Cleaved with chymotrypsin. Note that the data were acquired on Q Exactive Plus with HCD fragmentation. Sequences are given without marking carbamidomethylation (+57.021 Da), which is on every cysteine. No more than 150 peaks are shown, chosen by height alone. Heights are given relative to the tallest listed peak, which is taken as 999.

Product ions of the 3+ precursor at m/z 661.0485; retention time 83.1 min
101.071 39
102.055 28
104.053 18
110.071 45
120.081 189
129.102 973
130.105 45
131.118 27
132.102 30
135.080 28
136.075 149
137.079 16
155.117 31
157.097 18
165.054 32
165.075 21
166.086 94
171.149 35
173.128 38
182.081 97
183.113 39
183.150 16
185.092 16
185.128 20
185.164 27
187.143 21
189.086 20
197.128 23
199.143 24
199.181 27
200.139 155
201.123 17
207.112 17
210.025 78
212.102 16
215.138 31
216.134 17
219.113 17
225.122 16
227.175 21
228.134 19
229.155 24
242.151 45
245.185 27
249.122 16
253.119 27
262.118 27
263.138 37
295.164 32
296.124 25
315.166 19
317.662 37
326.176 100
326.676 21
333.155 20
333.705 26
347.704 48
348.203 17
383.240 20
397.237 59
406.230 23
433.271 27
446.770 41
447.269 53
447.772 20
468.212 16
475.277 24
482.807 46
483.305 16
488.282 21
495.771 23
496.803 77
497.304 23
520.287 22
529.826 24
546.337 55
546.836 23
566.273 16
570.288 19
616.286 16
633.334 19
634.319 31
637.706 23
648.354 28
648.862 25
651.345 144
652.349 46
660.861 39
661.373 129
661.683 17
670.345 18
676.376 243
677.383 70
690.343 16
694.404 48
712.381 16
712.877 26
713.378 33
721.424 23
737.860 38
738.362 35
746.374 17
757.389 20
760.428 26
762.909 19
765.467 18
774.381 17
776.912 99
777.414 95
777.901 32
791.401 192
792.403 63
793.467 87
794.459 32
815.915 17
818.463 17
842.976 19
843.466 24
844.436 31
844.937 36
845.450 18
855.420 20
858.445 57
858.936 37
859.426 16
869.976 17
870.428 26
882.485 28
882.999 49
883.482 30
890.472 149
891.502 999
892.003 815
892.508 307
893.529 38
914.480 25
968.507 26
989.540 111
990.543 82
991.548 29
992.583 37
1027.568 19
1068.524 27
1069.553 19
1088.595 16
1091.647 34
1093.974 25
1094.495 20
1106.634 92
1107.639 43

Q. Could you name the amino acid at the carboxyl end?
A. F, phenylalanine.

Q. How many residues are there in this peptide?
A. Its length is 18 residues.

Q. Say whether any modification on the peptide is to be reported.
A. No, none to report.

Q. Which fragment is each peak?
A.
m/z 166.086: y1
m/z 263.138: y2
m/z 520.287: y4
m/z 676.376: y6
m/z 791.401: y7
m/z 890.472: y8
m/z 989.540: y9
m/z 842.976: y15++
m/z 891.502: y16++
m/z 200.139: b2
m/z 794.459: b7
m/z 893.529: b8
m/z 447.269: b8++
m/z 496.803: b9++
m/z 546.337: b10++
m/z 774.381: y7-NH3
m/z 183.113: b2-NH3
m/z 129.102: int GV-CO
m/z 157.097: int GV
m/z 171.149: int VV-CO
m/z 199.143: int VV
m/z 212.102: int PN
m/z 228.134: int NI
m/z 483.305: int IRNV
m/z 120.081: imm F
m/z 130.105: int GV-CO iso1
m/z 447.772: b8++ iso1
m/z 497.304: b9++ iso1
m/z 546.836: b10++ iso1
m/z 677.383: y6 iso1
m/z 792.403: y7 iso1
m/z 892.003: y16++ iso1
m/z 892.508: y16++ iso2
m/z 990.543: y9 iso1
m/z 991.548: y9 iso2

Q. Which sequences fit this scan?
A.
- AKPNIRNVVVVDGVRTPF (prob. 99%)

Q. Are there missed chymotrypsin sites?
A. None were missed.

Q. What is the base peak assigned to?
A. mz=891.502; ion=y16++; description=the last 16 residues (PNIRNVVVVDGVRTPF), charge 2+